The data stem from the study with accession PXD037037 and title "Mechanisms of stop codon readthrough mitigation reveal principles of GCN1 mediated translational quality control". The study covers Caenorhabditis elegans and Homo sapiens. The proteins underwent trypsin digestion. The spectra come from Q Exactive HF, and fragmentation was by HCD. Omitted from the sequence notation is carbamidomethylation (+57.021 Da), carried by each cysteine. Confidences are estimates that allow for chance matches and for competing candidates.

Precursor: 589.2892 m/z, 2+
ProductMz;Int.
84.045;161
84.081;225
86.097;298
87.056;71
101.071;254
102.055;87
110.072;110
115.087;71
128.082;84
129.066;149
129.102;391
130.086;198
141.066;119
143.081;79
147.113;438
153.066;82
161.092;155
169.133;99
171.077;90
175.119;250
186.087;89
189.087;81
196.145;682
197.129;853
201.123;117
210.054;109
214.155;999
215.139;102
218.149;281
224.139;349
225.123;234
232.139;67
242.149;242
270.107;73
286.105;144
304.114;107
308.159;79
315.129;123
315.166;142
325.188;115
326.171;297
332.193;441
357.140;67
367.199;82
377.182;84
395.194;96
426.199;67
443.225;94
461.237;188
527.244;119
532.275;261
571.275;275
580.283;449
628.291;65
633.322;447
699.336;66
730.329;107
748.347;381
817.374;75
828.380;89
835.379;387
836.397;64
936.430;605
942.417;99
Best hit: QLTSDTAENAK (very high)
Mods: none; Molecular formula: C47H80N14O21; Precursor mass error: +1.4 ppm; Matched intensity: 80%; Organism: Caenorhabditis elegans; Observed mass: 1176.564 Da; Residues the ladder does not order: Q1-L2
Annotation: a2 (214.155), int. LT-H2O (197.129), y9 (936.430), prec-H2O++ (580.283), y6 (633.322), y3 (332.193), y1 (147.113), y1-H2O (129.102), y8 (835.379), y7 (748.347), b2-H2O (224.139), imm(L/I) (86.097), b3-NH3 (326.171), y2 (218.149), y5 (532.275), a1 (101.071), b2 (242.149), b2-NH3 (225.123), imm(K-NH3) (84.081), y1-NH3 (130.086), y4 (461.237), imm(E-H2O) (84.045), int. TS-CO (161.092), int. TSD-H2O (286.105), y3-NH3 (315.166), int. AEN (315.129), b5-H2O (527.244), y2-NH3 (201.123), b3-H2O (325.188), int. TSD (304.114), y7-H2O (730.329), int. LT (215.139), b9-H2O (942.417), y4-H2O (443.225), int. TS-H2O (171.077), int. NA (186.087), b8-H2O (828.380), imm(E) (102.055), int. TS (189.087), y6-H2O++ (308.159), y8-H2O (817.374), imm(N) (87.056), b7-H2O (699.336), b6-H2O (628.291)